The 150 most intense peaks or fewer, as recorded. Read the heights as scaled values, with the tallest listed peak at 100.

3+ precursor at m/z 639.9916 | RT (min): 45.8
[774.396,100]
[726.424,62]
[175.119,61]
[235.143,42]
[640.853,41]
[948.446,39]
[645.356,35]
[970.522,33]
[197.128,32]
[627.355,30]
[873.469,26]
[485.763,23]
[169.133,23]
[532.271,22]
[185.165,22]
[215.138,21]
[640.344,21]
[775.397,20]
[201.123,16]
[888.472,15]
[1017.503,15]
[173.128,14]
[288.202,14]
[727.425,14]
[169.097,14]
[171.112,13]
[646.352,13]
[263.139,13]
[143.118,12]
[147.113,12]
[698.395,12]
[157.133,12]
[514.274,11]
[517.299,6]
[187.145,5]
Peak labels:
169.133 int(PV-CO)
175.119 y1
197.128 int(PV)
288.202 y2
485.763 y8(2+)
532.271 y4
627.355 y5-H2O
645.356 y5
774.396 y6
775.397 y6+i
873.469 y7
948.446 b8
970.522 y8
Top candidate: LRM(ox)ELDSSPVEIDELR [0.90]
PTMs: oxidation on M3; Monoisotopic mass: 1916.9513 Da; Precursor error: +0.8 ppm; Backbone bonds with an ion: 7 of 15; Neutral mass: 1916.953 Da; Stretches of unproven order: L1-S8, D13-E14

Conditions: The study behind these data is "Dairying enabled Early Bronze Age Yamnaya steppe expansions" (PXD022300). Recorded for this sample: organism: Homo sapiens; material: dental calculus (ancient). Digestion was done with trypsin. Spectra from Q Exactive HF.